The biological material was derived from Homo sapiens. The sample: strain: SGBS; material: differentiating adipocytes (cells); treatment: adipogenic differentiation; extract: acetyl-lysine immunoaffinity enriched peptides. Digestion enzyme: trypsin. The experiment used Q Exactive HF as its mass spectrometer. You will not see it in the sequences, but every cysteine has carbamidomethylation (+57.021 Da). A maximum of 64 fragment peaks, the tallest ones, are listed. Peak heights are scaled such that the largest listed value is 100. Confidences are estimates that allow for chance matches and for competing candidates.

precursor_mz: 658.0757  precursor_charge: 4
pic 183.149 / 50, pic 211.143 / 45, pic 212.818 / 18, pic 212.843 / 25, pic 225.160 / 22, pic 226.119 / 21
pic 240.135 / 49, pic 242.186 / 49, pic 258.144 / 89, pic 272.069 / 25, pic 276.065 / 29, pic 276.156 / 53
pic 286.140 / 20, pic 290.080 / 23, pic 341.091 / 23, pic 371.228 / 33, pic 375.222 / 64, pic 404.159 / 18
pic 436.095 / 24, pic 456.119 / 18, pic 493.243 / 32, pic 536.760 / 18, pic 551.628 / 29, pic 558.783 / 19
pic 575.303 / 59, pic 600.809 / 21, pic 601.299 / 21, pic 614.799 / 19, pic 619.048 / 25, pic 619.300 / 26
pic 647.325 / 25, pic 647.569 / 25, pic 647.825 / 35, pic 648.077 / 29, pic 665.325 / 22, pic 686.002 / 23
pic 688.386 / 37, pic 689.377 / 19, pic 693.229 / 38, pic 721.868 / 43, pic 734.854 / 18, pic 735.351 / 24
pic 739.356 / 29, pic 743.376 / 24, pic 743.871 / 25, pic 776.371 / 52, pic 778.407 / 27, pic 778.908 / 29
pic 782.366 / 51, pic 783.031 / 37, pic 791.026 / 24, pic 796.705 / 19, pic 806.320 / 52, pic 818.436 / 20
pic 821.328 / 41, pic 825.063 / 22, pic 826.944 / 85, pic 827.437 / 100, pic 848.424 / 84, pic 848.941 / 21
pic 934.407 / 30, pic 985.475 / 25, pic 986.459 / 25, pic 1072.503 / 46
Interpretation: no confident match